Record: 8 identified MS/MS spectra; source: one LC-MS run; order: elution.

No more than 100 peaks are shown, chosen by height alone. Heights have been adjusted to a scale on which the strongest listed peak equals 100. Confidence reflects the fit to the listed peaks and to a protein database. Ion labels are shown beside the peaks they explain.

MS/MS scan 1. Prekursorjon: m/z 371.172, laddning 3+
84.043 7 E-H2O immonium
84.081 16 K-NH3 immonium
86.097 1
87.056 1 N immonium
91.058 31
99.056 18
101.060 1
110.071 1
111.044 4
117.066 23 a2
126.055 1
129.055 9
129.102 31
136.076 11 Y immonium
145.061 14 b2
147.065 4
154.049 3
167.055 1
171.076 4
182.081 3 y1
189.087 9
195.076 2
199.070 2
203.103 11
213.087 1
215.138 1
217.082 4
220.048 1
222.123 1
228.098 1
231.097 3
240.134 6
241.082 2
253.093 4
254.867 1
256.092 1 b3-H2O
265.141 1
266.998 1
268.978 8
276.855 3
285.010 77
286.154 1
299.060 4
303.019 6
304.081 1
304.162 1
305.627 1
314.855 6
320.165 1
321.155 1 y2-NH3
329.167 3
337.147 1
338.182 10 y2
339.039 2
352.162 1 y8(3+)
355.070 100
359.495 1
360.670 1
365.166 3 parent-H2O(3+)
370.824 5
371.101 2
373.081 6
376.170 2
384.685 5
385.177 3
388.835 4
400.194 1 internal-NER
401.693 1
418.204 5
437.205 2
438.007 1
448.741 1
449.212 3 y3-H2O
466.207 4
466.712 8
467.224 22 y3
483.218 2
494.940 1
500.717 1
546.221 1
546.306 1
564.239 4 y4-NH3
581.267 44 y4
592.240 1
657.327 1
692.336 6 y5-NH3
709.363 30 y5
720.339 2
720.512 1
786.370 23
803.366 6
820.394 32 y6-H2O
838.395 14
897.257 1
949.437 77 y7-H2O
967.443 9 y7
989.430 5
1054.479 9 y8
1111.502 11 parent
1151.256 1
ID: GSEEKNERY
Estimated confidence: 99%
Elemental formula: C45H70N14O19
Calculated mass: 1110.4942 Da
Matched intensity: 41%
Order not shown by the fragments: none

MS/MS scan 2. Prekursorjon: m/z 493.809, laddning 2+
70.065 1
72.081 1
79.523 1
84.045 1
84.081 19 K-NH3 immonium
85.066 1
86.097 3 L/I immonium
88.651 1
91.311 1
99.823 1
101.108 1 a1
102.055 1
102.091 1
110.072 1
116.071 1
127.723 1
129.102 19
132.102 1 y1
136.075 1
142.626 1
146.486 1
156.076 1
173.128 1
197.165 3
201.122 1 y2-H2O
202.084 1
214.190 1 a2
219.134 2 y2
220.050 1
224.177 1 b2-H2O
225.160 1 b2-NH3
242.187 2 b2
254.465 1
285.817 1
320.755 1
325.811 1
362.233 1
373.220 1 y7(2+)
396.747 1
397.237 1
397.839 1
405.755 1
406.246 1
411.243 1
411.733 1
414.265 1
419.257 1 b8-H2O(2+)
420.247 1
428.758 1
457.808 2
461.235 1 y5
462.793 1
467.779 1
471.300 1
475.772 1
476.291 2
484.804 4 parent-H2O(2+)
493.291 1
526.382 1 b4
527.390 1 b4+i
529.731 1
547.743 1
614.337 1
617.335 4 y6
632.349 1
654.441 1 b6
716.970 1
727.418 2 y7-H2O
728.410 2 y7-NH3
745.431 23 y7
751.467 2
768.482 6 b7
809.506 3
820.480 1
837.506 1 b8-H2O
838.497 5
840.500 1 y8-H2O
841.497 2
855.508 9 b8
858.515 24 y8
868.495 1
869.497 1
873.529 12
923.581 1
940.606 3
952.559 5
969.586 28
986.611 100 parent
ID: KLKRAGNSL
Estimated confidence: 99%
Elemental formula: C42H79N15O12
Calculated mass: 985.6033 Da
Matched intensity: 66%
Order not shown by the fragments: A5-G6

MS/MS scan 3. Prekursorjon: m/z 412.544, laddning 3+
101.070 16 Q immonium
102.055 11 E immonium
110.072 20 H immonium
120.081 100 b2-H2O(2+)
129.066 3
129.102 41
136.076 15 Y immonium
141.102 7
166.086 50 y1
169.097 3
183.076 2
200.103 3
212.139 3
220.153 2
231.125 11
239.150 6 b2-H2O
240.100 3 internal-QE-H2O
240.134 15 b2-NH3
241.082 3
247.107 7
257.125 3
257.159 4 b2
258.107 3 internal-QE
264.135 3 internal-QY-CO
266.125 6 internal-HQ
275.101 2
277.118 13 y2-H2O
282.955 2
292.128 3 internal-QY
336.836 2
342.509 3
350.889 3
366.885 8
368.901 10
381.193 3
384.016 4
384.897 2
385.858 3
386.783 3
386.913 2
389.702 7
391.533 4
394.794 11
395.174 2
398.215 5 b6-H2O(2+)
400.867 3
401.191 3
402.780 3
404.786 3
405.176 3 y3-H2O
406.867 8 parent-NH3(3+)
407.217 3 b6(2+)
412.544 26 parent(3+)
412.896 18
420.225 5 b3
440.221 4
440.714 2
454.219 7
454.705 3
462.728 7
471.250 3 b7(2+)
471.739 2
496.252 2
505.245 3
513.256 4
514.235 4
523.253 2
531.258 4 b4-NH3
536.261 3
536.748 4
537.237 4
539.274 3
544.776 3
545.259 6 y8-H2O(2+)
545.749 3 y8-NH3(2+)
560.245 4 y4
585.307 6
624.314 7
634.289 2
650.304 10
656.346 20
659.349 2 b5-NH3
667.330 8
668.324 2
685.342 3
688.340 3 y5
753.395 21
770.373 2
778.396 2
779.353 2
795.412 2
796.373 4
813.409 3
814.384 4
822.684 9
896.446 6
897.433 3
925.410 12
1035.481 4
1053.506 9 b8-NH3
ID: KQYQKHQEF
Estimated confidence: 99%
Elemental formula: C56H82N16O16
Calculated mass: 1234.6095 Da
Matched intensity: 48%
Order not shown by the fragments: K1-Q2

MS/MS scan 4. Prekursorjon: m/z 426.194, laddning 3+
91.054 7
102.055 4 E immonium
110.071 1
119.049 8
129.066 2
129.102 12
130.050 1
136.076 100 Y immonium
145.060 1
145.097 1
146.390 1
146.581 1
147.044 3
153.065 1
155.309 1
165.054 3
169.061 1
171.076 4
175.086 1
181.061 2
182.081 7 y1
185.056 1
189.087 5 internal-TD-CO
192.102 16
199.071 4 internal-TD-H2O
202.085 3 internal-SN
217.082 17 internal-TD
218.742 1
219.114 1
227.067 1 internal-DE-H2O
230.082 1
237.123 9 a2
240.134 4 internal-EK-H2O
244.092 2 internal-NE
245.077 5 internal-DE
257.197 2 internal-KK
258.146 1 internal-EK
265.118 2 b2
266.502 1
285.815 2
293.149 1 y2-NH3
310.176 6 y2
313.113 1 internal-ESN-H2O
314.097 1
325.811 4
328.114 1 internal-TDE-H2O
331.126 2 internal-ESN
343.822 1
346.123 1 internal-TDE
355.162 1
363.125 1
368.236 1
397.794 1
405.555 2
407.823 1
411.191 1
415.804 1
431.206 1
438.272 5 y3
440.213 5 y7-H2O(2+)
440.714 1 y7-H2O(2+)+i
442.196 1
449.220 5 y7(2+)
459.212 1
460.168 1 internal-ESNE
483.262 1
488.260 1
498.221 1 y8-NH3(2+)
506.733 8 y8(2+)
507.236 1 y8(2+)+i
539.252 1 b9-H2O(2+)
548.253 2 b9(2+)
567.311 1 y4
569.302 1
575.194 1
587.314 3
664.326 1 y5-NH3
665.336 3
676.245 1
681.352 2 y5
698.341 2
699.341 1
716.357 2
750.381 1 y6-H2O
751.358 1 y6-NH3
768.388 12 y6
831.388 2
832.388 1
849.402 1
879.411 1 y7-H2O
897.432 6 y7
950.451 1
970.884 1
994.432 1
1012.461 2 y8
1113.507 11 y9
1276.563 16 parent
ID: YTDESNEKKY
Estimated confidence: 99%
Elemental formula: C55H81N13O22
Calculated mass: 1275.5619 Da
Matched intensity: 72%
Order not shown by the fragments: none

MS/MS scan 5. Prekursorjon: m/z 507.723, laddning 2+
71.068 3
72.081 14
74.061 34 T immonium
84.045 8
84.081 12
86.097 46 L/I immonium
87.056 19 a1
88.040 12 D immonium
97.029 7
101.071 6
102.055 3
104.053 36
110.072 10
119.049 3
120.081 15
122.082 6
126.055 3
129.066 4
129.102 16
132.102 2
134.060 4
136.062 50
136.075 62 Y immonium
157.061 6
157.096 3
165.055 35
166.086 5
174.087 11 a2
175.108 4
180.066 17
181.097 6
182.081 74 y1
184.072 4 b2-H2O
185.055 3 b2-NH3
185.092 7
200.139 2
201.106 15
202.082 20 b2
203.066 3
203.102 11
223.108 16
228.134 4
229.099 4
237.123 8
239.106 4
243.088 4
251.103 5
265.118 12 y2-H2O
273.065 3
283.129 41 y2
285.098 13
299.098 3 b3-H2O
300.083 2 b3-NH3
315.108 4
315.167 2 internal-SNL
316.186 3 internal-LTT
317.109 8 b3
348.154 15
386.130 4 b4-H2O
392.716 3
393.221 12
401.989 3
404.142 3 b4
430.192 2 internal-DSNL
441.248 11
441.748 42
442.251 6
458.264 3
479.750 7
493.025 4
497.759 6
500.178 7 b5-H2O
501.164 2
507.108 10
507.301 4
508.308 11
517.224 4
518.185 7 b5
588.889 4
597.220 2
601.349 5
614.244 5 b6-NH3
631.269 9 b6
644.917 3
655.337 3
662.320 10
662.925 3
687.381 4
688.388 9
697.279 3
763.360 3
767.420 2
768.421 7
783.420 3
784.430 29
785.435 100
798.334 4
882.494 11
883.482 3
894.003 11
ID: NSDSNLTTY
Estimated confidence: 99%
Elemental formula: C41H63N11O19
Calculated mass: 1013.4302 Da
Matched intensity: 35%
Order not shown by the fragments: N1-S2

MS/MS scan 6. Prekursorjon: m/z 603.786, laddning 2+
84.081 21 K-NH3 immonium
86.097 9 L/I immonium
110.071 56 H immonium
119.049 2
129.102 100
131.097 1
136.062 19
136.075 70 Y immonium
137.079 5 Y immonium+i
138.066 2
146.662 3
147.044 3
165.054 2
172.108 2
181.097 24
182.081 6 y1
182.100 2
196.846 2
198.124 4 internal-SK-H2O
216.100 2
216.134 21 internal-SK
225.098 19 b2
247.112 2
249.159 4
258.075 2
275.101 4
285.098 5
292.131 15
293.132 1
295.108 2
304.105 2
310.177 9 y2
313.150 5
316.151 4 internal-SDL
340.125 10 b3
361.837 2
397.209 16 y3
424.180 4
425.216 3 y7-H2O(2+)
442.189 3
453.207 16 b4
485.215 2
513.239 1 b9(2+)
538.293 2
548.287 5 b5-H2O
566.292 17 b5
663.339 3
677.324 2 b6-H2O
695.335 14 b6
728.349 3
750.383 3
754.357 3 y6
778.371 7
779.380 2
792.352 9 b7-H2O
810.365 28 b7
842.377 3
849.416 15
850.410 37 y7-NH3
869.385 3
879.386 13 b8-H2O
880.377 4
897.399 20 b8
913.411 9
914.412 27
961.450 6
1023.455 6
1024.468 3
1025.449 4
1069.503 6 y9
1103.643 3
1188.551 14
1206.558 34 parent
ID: HSDLLEDSKY
Estimated confidence: 99%
Elemental formula: C52H79N13O20
Calculated mass: 1205.5564 Da
Matched intensity: 58%
Order not shown by the fragments: none

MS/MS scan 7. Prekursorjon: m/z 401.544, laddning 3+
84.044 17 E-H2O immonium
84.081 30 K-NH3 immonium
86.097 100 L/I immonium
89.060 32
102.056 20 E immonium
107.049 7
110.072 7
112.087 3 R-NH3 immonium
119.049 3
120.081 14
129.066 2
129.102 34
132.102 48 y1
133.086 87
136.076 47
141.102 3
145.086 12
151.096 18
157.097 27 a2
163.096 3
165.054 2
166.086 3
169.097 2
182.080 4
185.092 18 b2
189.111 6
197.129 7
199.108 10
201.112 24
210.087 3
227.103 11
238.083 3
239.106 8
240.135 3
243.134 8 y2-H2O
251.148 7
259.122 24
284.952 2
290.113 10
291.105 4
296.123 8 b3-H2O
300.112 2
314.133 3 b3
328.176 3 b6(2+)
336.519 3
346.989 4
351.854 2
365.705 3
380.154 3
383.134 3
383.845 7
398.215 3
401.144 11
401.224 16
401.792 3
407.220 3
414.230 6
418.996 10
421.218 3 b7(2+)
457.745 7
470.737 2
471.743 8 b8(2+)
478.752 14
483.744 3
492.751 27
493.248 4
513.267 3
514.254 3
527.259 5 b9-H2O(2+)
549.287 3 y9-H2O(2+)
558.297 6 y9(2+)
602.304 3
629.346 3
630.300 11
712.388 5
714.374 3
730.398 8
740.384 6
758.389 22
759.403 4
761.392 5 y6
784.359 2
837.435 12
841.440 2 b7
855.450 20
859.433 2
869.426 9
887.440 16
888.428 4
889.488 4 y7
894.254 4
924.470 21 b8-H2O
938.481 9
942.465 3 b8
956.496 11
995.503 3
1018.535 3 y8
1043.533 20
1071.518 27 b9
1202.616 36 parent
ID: SPEKGRWTEL
Estimated confidence: 99%
Elemental formula: C53H83N15O17
Calculated mass: 1201.6091 Da
Matched intensity: 36%
Order not shown by the fragments: G5-R6

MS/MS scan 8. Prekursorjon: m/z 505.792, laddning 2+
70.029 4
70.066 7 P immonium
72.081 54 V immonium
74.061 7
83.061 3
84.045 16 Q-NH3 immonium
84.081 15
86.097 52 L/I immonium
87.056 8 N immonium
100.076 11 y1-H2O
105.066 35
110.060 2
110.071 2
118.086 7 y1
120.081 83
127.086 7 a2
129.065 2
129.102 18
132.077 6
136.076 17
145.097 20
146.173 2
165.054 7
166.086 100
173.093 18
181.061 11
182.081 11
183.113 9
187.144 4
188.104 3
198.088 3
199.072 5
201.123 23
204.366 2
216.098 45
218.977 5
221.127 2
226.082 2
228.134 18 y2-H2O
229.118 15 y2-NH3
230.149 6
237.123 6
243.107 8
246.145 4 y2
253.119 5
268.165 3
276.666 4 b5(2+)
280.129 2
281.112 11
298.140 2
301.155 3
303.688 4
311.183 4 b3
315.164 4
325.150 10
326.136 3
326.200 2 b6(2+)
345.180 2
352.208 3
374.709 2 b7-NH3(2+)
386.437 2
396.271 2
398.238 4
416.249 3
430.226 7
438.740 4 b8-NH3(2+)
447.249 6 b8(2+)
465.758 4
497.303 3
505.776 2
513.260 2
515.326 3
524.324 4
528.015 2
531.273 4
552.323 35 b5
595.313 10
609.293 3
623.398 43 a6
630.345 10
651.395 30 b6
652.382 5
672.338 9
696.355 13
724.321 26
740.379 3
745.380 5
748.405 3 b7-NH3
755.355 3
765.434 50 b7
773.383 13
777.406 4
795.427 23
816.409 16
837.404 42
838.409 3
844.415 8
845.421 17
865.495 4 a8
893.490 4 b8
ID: GPRLQVNQV
Estimated confidence: 99%
Elemental formula: C43H75N15O13
Calculated mass: 1009.5669 Da
Matched intensity: 33%
Order not shown by the fragments: G1-R3, L4-Q5

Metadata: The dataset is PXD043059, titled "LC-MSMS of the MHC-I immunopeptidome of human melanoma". Sample source (organism): Homo sapiens. Experimental condition: extract: MHC class I immunoprecipitated peptides. Take into account that no protease digestion was applied to these peptides. Measured on orbitrap.